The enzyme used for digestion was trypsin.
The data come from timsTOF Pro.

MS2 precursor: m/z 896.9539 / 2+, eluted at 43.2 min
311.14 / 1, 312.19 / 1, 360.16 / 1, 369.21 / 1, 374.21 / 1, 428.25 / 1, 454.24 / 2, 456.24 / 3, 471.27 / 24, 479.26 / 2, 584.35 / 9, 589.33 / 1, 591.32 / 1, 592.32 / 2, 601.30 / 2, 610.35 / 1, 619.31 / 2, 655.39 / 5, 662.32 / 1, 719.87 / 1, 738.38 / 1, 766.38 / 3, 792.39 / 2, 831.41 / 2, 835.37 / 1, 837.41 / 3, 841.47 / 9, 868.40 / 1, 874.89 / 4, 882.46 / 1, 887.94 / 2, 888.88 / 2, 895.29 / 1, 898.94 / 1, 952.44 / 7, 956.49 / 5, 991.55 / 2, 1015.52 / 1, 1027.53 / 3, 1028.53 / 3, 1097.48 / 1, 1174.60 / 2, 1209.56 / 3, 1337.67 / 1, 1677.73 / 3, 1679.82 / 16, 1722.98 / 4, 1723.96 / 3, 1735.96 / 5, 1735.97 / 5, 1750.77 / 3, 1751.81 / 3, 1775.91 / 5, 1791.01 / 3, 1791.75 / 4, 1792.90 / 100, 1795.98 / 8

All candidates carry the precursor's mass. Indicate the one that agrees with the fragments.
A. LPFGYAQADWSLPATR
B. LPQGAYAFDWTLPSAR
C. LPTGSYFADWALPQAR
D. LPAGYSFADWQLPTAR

C: LPTGSYFADWALPQAR.

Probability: 99%
What each peak is: y3+ at 374.21 | y4+ at 471.27 | y5+ at 584.35 | y6+ at 655.39 | y7+ at 841.47 | y8+ at 956.49 | y9+ at 1027.53 | y10+ at 1174.60 | y11+ at 1337.67 | y15+ at 1679.82 | b3+ at 312.19 | b4+ at 369.21 | b5+ at 456.24 | b6+ at 619.31 | b7+ at 766.38 | b8+ at 837.41 | b9+ at 952.44 | b11+ at 1209.56 | y4-NH3+ at 454.24 | y15-H2O++ at 831.41 | b6-H2O+ at 601.30 | a5+ at 428.25 | a7+ at 738.38 | precursor-H2O++ at 887.94 | precursor+ at 1792.90 | y9+ M+1 at 1028.53